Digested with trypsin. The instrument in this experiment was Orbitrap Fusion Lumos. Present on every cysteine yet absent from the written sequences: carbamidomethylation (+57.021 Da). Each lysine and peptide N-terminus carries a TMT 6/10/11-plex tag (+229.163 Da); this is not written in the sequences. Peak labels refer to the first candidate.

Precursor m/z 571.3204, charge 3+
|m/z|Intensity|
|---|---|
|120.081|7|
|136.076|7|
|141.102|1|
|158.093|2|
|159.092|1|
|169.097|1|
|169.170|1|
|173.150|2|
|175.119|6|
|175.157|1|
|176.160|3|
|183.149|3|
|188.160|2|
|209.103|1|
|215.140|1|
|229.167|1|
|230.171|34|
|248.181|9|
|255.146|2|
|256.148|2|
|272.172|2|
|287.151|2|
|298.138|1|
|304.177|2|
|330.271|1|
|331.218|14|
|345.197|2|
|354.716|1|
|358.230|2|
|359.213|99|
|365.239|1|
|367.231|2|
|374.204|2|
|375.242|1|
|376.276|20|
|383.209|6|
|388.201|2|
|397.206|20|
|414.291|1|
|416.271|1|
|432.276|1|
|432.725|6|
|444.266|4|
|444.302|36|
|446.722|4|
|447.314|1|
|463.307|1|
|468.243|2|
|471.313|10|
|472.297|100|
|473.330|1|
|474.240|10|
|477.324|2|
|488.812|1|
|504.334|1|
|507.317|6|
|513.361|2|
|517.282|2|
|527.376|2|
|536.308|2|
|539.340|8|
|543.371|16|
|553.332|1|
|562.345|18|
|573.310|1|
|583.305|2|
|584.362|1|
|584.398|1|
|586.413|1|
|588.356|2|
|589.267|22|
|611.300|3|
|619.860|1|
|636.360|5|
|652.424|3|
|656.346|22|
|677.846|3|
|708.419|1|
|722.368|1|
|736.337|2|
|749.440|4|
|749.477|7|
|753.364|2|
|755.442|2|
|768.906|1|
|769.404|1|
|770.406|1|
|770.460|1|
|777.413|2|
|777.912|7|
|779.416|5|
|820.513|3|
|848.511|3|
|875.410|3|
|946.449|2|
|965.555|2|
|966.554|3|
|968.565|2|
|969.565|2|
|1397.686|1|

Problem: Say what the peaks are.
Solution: 376.28 [y1 +K], 539.34 [y2 +Y], 652.42 [y3 +L], 749.48 [y4 +P], 375.24 [y4²⁺], 820.51 [y5 +A], 488.81 [y6²⁺ +R], 562.35 [y7²⁺ +F], 619.86 [y8²⁺ +D], 359.21 [b1 +E], 474.24 [b2 +D], 589.27 [b3 +D], 736.34 [b4 +F], 446.72 [b5²⁺ +R], 875.41 [b5-NH3], 946.45 [b6-NH3], 331.22 [a1], 120.08 [immonium F], 136.08 [immonium Y], 230.17 [tag ion]

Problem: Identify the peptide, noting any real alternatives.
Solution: EDDFRAPLYK
Certainty: 0.99

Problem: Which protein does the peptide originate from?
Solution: Palmitoyltransferase ZDHHC8 (Zdhhc8, Q5Y5T5), residues 83 to 92 (not unique: other genes encoding it, 1).

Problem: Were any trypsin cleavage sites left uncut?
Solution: 1 altogether: after R5.

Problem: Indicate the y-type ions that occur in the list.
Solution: y1, y2, y3, y4, y5, y6, y7 and y8.

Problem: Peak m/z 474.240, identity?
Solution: Identity of m/z 474.240: b2 - the first 2 residues (ED), charge 1+.